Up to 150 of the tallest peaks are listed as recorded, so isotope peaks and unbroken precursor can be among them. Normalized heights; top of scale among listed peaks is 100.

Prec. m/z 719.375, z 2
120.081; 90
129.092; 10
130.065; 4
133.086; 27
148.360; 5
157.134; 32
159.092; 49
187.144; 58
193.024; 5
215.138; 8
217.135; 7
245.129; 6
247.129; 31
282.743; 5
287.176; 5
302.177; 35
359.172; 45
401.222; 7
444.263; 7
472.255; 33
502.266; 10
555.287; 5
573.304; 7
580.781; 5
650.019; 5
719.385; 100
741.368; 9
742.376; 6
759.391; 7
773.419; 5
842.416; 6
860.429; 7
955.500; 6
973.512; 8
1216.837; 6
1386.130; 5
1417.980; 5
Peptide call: TLWTPFNLFAID
Confidence: almost certain
Next best: none in contention
Explained intensity: 55%
Bonds covered: 6 of 11
Observed mass: 1436.735 Da
Residues whose order the peaks leave open: T1-L2, P5-N7, F9-A10, I11-D12
Peak assignments: 247.13 y2, 215.14 b2, 401.22 b3, 502.27 b4, 860.43 b7, 973.51 b8, 842.42 b7-H2O, 955.50 b8-H2O, 187.14 a2, 217.14 int PF-CO, 245.13 int PF, 359.17 int PFN, 472.26 int PFNL, 120.08 immonium F, 159.09 immonium W

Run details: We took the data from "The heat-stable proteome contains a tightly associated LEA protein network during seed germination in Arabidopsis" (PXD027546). The analysed material came from Arabidopsis thaliana. Experimental condition: strain: Col-0; genotype: wild type; extract: heat-stable protein fraction. Digestion protease: trypsin. Run on Q Exactive HF, fragmented with HCD.